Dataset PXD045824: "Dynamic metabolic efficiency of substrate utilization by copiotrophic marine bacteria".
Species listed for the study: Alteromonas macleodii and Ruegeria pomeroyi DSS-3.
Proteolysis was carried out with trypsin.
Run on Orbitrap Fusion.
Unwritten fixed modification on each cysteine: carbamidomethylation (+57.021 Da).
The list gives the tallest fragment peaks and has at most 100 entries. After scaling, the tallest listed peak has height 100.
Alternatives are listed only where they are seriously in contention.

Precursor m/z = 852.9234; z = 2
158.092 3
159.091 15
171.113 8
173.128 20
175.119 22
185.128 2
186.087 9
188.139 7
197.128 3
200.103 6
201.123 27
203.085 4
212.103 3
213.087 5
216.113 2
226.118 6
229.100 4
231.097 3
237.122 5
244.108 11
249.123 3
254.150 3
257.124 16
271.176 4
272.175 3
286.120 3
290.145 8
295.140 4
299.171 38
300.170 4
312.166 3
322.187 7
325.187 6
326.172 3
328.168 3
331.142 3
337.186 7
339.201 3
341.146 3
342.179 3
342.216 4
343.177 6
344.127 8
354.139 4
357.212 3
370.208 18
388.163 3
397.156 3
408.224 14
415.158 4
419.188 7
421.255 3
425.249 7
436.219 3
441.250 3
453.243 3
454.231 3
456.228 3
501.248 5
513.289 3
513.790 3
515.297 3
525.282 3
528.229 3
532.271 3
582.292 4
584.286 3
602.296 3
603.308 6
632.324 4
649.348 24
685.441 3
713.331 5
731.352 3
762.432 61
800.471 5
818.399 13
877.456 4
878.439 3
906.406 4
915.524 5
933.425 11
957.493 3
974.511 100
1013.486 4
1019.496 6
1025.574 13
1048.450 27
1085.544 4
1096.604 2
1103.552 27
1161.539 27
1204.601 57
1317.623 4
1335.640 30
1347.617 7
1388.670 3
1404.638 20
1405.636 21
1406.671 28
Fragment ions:
175.119: y1
322.187: y2
421.255: y3
649.348: y5
762.432: y6
877.456: y7
974.511: y8
1103.552: y9
1204.601: y10
1335.640: y11
1406.671: y12
171.113: b2
299.171: b3
370.208: b4
501.248: b5
602.296: b6
158.092: y1-NH3
632.324: y5-NH3
957.493: y8-NH3
1085.544: y9-H2O
1317.623: y11-H2O
1388.670: y12-H2O
584.286: b6-H2O
713.331: b7-H2O
271.176: a3
342.216: a4
186.087: internal GQ
200.103: internal QA
203.085: internal AM
213.087: internal PD
229.100: internal PM
231.097: internal TE
257.124: internal GQA
326.172: internal PDL
328.168: internal PMV
331.142: internal QAM
388.163: internal GQAM
441.250: internal LPMV
Putative peptide: LGQAMTEPDLPMVFR, probability 99%
Modified residues: none | Chemical formula: C75H121N19O22S2 | Mass error: -3.1 ppm | Matched intensity: 56% | Cleavages seen: 12 of 14 | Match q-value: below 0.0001 | From protein: Phosphatidic acid phosphatase type 2/haloperoxidase domain-containing protein (SPO0746, Q5LVF6) | Protein positions: 335-349 | Organism: Ruegeria pomeroyi | Stretches of unproven order: L1-G2, P11-M12
Apparently also in the isolation window: SLVGWLDDSQAIEDR (2+, m/z 852.41): b2 201.123, y2 290.145, b4 357.212, y3 419.188, y4 532.271, y5 603.308, y7 818.399, y8 933.425, y9 1048.450, y10 1161.539, y11 1347.617, y12 1404.638